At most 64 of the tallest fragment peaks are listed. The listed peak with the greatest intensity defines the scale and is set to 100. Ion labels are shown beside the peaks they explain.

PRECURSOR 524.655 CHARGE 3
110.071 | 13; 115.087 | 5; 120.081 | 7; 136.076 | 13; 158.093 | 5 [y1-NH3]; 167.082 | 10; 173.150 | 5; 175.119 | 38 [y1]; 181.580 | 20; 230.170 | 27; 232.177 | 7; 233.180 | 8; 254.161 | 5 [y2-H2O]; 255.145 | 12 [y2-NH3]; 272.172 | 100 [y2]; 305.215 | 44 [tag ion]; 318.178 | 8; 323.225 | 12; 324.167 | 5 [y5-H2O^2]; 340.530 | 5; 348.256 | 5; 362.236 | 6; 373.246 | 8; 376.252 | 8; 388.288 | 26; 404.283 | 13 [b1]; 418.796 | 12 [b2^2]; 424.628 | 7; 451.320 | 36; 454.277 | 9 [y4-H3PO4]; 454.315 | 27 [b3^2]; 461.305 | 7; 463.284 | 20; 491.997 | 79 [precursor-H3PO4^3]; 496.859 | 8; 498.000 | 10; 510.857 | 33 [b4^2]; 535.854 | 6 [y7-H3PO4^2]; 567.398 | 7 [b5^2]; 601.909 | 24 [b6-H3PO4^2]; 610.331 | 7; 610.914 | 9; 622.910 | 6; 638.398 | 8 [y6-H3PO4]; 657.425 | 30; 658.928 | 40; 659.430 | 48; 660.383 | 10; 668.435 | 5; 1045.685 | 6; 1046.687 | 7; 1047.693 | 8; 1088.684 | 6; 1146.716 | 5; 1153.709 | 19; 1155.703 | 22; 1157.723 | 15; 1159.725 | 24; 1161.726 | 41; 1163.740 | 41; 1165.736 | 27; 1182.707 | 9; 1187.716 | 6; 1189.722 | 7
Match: (+304.21)-VK(+304.21)AIIS(+79.97)PR (99%)
Elemental formula: C56[13C]14H125N14[15N]4O19P
Theoretical neutral mass: 1570.9457 Da
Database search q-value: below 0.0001
From protein: Serine/arginine repetitive matrix protein 2 (SRRM2, Q9UQ35)
Location: 919-926
Species: Homo sapiens
Neutral mass: 1570.943 Da
Order not shown by the fragments: none

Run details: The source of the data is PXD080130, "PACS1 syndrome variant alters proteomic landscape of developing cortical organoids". Derived from Homo sapiens. Sample conditions: material: cortical organoids. Proteins were cut into peptides with trypsin. Fragment spectra were generated by HCD and measured on Orbitrap Fusion Lumos.